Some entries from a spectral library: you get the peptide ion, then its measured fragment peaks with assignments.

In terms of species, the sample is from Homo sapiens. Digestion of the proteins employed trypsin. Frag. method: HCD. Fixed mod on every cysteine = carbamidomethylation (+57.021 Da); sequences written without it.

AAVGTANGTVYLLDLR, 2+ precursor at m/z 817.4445
> 115.086   10.7 "a2"
> 120.080   12.9
> 136.075   18.3 "imm. Y"
> 143.081   18.8 "b2"
> 169.095   8.8
> 171.111   10.9 "int. AV"
> 175.118   25.8 "y1"
> 197.127   22.5
> 199.107   9.3
> 201.122   9.1 "int. TV"
> 212.102   8.1
> 240.132   14.4 "int. VGT-18"
> 242.149   14.7 "b3"
> 258.143   9.3 "int. VGT"
> 270.142   9.4
> 271.174   9.9 "y2-17"
> 283.138   8.9
> 288.201   100.0 "y2"
> 296.158   9.0
> 299.169   11.7 "b4"
> 301.148   11.1
> 311.170   15.2
> 354.174   10.9
> 375.111   9.2
> 376.190   8.1
> 382.208   17.1 "b5-18"
> 400.216   8.9 "b5"
> 403.229   28.7 "y3"
> 453.242   16.4 "b6-18"
> 510.212   8.4
> 516.311   18.3 "y4"
> 528.225   24.2
> 565.904   13.4
> 579.235   19.7
> 597.244   14.7
> 600.314   9.6
> 622.258   8.9
> 629.392   23.6 "y5"
> 696.311   19.4
> 709.288   34.0
> 711.312   9.0
> 737.895   10.5 "y14-17^2+"
> 792.456   57.6 "y6"
> 799.425   11.6
> 809.418   11.7
> 822.371   36.2
> 852.939   8.4
> 891.525   40.6 "y7"
> 921.441   44.0
> 992.579   16.6 "y8"
> 993.565   10.6
> 1018.029   17.3
> 1020.502   8.4
> 1040.570   19.8
> 1041.554   8.4
> 1049.591   57.3 "y9"
> 1062.532   8.4
> 1067.542   11.0
> 1107.526   10.2
> 1127.586   10.3
> 1163.635   60.9 "y10"
> 1234.674   42.3 "y11"
> 1335.693   10.4
> 1392.733   30.0 "y13"
Assignment confidence: confident, 99%

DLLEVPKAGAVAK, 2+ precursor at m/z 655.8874
> 120.081   3.6
> 129.102   30.6 "y1-18"
> 130.086   8.6 "y1-17"
> 136.076   5.3
> 147.113   16.8 "y1"
> 175.119   23.5
> 183.113   4.6
> 200.139   3.5 "y2-18"
> 201.123   56.2 "a2"
> 204.134   7.0
> 215.139   4.8 "int. LE-28"
> 218.150   15.3 "y2"
> 226.118   11.3
> 226.155   11.8 "int. PK"
> 229.118   59.8 "b2"
> 243.134   38.2 "int. LE"
> 243.144   3.2
> 244.165   3.4
> 270.145   2.9
> 286.151   3.5
> 297.179   3.8
> 299.171   4.3 "int. AGAV"
> 315.166   4.5
> 317.218   4.0 "y3"
> 333.176   3.1
> 339.165   3.4
> 340.197   3.2
> 342.202   39.6 "b3"
> 358.161   4.1
> 366.177   3.6
> 367.180   4.8
> 371.234   10.7 "y8^2+"
> 383.203   36.4
> 384.207   37.7
> 397.255   2.9
> 400.230   6.2
> 401.233   9.5
> 420.768   6.4 "y9^2+"
> 425.250   17.2 "int. PKAGA"
> 436.229   3.1
> 443.250   5.0 "a4"
> 445.276   8.0 "y5"
> 471.244   27.8 "b4"
> 485.293   4.0 "y10^2+"
> 496.323   9.1
> 516.314   18.4 "y6"
> 524.318   41.9 "int. PKAGAV"
> 541.830   5.9 "y11^2+"
> 567.361   4.1
> 595.355   26.5
> 613.369   5.2
> 623.385   6.2
> 626.359   3.1
> 629.025   3.1
> 637.300   5.9
> 637.384   4.2
> 644.407   6.3 "y7"
> 694.424   4.8
> 723.451   3.2
> 741.461   100.0 "y8"
> 840.529   27.7 "y9"
> 951.560   6.1 "y10-18"
> 969.571   23.4 "y10"
> 1082.656   11.6 "y11"
Assignment confidence: confident, 99%